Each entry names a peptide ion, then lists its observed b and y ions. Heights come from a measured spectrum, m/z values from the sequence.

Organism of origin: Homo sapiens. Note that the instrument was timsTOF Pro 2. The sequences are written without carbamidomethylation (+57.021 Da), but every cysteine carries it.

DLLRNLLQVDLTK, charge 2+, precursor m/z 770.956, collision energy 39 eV
361.245(100) [y3]
725.430(62) [b6]
1293.753(52) [b11]
248.160(48) [y2]
929.567(47) [y8]
1065.641(46) [b9]
612.346(31) [b5]
1180.668(26) [b10]
1394.800(26) [b12]
838.515(24) [b7]
966.573(24) [b8]
1043.609(12) [y9]

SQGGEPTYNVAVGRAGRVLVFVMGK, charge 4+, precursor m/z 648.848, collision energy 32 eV
1067.601(100) [y20^2+]
887.019(90) [y17^2+]
1019.075(79) [y19^2+]
680.380(58) [y6]
273.119(51) [b3]
968.551(49) [y18^2+]
459.183(42) [b5]
1080.071(29) [b21^2+]
1260.585(23) [b13]
780.464(12) [y15^2+]

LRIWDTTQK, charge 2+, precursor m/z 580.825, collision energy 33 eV
684.383(100) [b5]
477.267(77) [y4]
785.430(52) [b6]
886.478(39) [b7]
1014.537(34) [b8]
592.294(34) [y5]
569.356(32) [b4]
383.277(27) [b3]
891.457(20) [y7]
275.171(20) [y2]
270.192(19) [b2]
376.219(16) [y3]
778.373(7) [y6]

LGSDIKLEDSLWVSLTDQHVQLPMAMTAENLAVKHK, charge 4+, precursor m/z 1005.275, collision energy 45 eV
772.404(100) [b14^2+]
1001.012(96) [b18^2+]
770.902(96) [y14^2+]
891.474(89) [y16^2+]
1389.213(87) [b25^2+]
555.817(84) [y10^2+]
1183.105(81) [b21^2+]
1454.733(76) [b26^2+]
1181.604(75) [y21^2+]
1110.627(53) [y10]
941.008(50) [y17^2+]
1171.620(47) [b11]
1357.700(44) [b12]
486.256(41) [b5]
856.477(39) [b8]
809.499(38) [y7]
1239.647(37) [b22^2+]
695.456(28) [y6]
1009.579(19) [y9]
938.542(8) [y8]
1456.768(8) [b13]
727.435(8) [b7]

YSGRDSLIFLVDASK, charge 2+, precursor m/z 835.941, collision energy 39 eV
420.209(100) [y4]
1039.521(41) [b9]
579.252(41) [b5]
464.225(40) [b4]
892.452(39) [b8]
305.182(38) [y3]
779.368(34) [b7]
666.284(33) [b6]
519.277(33) [y5]
1092.630(28) [y10]
632.361(25) [y6]
1437.737(25) [b13]
1366.700(25) [b12]
1207.657(20) [y11]
892.514(17) [y8]
779.430(17) [y7]
1005.598(17) [y9]
1251.673(11) [b11]
234.145(11) [y2]
1152.605(8) [b10]

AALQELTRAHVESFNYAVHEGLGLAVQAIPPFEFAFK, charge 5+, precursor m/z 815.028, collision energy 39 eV
885.451(100) [y7]
491.755(93) [y8^2+]
1166.625(90) [y10]
982.503(89) [y8]
512.287(88) [y4]
967.525(67) [y18^2+]
1389.222(63) [b26^2+]
1091.596(60) [b10]
1339.688(60) [b25^2+]

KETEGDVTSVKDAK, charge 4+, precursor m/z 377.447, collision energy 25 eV
374.714(100) [y7^2+]
359.193(74) [b3]
560.340(59) [y5]
545.257(55) [b5]
647.372(46) [y6]
461.272(36) [y4]

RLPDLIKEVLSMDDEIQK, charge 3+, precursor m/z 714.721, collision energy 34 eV
708.440(100) [b6]
589.369(68) [b10^2+]
632.885(66) [b11^2+]
1306.620(66) [y11]
632.325(66) [y5]
532.827(63) [b9^2+]
418.771(60) [b7^2+]
275.171(51) [y2]
747.352(50) [y6]
483.293(49) [b8^2+]
774.403(49) [y13^2+]
934.495(49) [b16^2+]
717.861(45) [y12^2+]
482.272(44) [b4]
878.392(43) [y7]
888.458(42) [y15^2+]
270.192(41) [b2]
1078.509(41) [y9]
877.953(40) [b15^2+]
595.356(37) [b5]
965.424(32) [y8]
698.405(29) [b12^2+]
388.255(27) [y3]
517.298(26) [y4]
830.945(23) [y14^2+]
836.535(22) [b7]
1064.646(19) [b9]
813.432(16) [b14^2+]
1177.577(15) [y10]
1434.714(4) [y12]
965.578(4) [b8]
1264.762(4) [b11]